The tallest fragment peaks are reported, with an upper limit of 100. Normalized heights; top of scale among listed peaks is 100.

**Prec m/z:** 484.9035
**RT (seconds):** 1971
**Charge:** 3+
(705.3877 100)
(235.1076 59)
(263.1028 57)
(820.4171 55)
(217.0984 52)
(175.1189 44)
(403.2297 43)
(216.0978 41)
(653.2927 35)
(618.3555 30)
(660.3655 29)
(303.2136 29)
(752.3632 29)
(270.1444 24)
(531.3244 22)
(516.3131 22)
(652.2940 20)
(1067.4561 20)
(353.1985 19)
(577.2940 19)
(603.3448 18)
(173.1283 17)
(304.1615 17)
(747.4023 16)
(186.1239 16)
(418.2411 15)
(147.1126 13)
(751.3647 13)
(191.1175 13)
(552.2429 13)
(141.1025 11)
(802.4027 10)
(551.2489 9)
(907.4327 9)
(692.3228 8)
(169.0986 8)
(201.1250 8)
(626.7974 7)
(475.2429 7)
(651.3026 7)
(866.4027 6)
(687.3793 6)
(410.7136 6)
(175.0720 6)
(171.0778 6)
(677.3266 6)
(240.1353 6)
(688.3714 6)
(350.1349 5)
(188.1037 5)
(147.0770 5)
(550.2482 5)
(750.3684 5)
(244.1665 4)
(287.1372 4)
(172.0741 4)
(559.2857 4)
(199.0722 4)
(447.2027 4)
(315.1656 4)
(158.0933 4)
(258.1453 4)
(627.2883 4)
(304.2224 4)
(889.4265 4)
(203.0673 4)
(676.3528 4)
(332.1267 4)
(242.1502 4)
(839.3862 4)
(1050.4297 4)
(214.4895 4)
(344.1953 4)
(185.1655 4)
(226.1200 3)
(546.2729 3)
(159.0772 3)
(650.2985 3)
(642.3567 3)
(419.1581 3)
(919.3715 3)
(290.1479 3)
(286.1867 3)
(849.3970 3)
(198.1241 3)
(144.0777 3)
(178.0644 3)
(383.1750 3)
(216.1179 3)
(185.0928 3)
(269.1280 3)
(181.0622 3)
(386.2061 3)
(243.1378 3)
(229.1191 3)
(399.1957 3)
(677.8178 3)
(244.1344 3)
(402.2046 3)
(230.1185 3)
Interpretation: VTK[Carbamidomethyl]C[Carbamidomethyl]C[Carbamidomethyl]SGSLVER (confidence 60%); or [Carbamidomethyl]-VTKC[Carbamidomethyl]C[Carbamidomethyl]SGSLVER (confidence 30%)
Too few site-determining ions to place the modification firmly.
Source protein: Albumin (Alb, P02770)
Neutral mass: 1451.689 Da
Peak labels under the best match:
  158.09 y1-NH3
  173.13 a2
  175.12 y1
  201.13 b2
  240.14 GSL-H2O internal
  258.15 GSL internal
  287.14 y2-NH3
  304.16 y2
  386.21 y3-NH3
  403.23 y3
  447.20 TK[Carbamidomethyl]C[Carbamidomethyl] internal
  516.31 y4
  546.27 b4
  603.34 y5
  626.80 y10^2
  642.36 y6-H2O
  660.37 y6
  677.33 y11^2
  747.40 y7
  889.43 y8-H2O
  907.43 y8
  919.37 b8-H2O
  1050.43 y9-NH3
  1067.46 y9

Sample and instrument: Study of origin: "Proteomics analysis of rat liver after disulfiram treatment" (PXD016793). Sampled organism(s): Rattus norvegicus. Recorded for this sample: strain: Sprague-Dawley; material: liver; treatment: none (standard diet alone); dose: 0 mg/kg body weight; medium: standard diet; time: 12 weeks. The digestion used trypsin. Precursors were fragmented using HCD; instrument: Q Exactive.